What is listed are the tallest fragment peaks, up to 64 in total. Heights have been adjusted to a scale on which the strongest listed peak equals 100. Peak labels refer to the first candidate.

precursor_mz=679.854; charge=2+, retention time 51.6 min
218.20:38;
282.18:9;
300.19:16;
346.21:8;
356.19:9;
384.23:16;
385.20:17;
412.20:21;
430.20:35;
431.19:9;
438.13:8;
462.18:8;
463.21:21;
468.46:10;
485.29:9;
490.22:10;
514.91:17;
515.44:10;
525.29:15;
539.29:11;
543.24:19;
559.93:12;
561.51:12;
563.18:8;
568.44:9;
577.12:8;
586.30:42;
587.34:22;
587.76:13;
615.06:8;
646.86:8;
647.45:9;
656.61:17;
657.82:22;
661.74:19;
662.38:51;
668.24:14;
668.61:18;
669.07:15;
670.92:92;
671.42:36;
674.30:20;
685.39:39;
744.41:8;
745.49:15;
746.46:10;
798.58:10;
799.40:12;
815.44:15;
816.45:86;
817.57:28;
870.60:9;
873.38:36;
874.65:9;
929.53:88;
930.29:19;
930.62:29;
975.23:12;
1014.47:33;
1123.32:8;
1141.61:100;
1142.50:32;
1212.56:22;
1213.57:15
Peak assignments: 218.20 is y2, 586.30 is y5, 685.39 is y6, 816.45 is y7, 929.53 is y8, 514.91 is y9^2, 543.24 is b6, 674.30 is b7, 1141.61 is b11, 1212.56 is b12, 799.40 is y7-NH3, 525.29 is b6-H2O, 412.20 is b5-H2O or y4-H2O, 430.20 is y4 or b5, 670.92 is prec-H2O^2, 587.34 is y5 M+1, 817.57 is y7 M+1, 1142.50 is b11 M+1, 1213.57 is b12 M+1
Possible peptides:
#1 GGTDVLMVRPDAK (confidence 0.99)
Mods: none
Elemental formula: C57H99N17O19S
Explained intensity: 53%
Backbone bonds with an ion: 7 of 12
Protein's organism: Prymnesium parvum
Order not fixed by the main ion series: G1-D4, R9-D11

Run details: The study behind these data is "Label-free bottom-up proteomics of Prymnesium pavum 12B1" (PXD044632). Derived from Prymnesium parvum. Sample details: strain: 12B1; material: lyophilized cell pellet; extract: tryptic peptides (urea/SDS lysate). The sample was digested using trypsin. Mass spectrometer Orbitrap Fusion, fragmentation CID. Fragment m/z values are accurate only to about 0.5.